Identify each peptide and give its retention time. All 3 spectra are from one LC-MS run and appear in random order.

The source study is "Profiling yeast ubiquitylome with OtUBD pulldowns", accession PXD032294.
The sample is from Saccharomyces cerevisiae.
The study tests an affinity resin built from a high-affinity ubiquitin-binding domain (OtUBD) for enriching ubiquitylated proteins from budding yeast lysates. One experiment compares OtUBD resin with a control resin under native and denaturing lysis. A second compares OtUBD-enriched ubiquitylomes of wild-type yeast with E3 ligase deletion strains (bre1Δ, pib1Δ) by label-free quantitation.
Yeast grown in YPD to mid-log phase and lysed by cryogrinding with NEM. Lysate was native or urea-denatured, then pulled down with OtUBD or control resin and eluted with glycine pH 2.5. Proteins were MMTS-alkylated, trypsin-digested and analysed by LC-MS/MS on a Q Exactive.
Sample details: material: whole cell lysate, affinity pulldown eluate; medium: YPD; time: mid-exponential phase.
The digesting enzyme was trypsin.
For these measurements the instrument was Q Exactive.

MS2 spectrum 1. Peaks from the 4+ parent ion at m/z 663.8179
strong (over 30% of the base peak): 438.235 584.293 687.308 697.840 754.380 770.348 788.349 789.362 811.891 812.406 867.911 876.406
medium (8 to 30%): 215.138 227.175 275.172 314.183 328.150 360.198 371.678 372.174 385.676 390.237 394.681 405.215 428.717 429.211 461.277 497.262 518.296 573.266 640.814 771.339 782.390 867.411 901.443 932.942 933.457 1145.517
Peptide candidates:
#1 KGQN(+0.98)GSNTIEDINNNRNPTSHANR, 95%
Peak labels: 215.14 [internal TI] | 314.18 [b3] | 360.20 [y3] | 385.68 [b8-H2O²⁺] | 394.68 [b8²⁺] | 429.21 [b4] | 497.26 [y4] | 573.27 [b6] | 584.29 [y5] | 640.81 [y11²⁺] | 687.31 [b7] | 697.84 [y12²⁺] | 754.38 [y13²⁺] | 770.35 [b8-H2O] | 771.34 [b8-NH3] | 782.39 [y7] | 788.35 [b8] | 811.89 [y14²⁺] | 867.41 [y15-H2O²⁺] | 867.91 [y15-NH3²⁺] | 876.41 [y15²⁺] | 901.44 [b9] | 932.94 [y16²⁺] | 1145.52 [b11]
RT (min): 47.0

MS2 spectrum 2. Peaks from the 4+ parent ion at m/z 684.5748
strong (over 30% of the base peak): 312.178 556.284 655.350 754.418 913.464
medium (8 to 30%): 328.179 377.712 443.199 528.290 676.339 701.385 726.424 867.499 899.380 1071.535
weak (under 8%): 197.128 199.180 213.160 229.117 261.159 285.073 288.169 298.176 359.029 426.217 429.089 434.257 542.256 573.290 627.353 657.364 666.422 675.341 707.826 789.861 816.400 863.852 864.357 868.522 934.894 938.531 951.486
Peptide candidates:
#1 RGDNIVVLAAC(+45.99)YNNDGTPN(+0.98)KFNHR, 95%
Peak labels: 213.16 [internal IV] | 312.18 [y2] | 328.18 [b6²⁺] | 377.71 [b7²⁺] | 426.22 [y3] | 434.26 [b8²⁺] | 443.20 [b4] | 528.29 [a5] | 556.28 [b5] | 573.29 [y4] | 627.35 [a6] | 655.35 [b6] | 701.39 [y5] | 707.83 [y12²⁺] | 726.42 [a7] | 754.42 [b7] | 816.40 [y6] | 863.85 [y14²⁺] | 864.36 [y14²⁺ 13C] | 867.50 [b8] | 899.38 [y15²⁺] | 913.46 [y7] | 934.89 [y16²⁺] | 938.53 [b9] | 1071.54 [y9]
RT (min): 112.0

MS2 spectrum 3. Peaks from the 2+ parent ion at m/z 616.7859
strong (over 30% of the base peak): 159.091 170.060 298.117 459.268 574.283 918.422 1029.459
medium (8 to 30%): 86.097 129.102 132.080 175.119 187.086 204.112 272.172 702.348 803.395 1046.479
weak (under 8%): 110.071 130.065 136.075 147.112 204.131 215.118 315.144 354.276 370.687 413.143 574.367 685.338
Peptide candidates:
#1 WQDTQN(+0.98)GNIR, 98%
Peak labels: 86.10 [Imm-L/I] | 159.09 [Imm-W] | 175.12 [y1] | 298.12 [b2-NH3] | 315.14 [b2] | 413.14 [b3-NH3] | 459.27 [y4] | 574.28 [y5] | 702.35 [y6] | 803.40 [y7] | 918.42 [y8] | 1029.46 [y9-NH3] | 1046.48 [y9]
RT (min): 44.5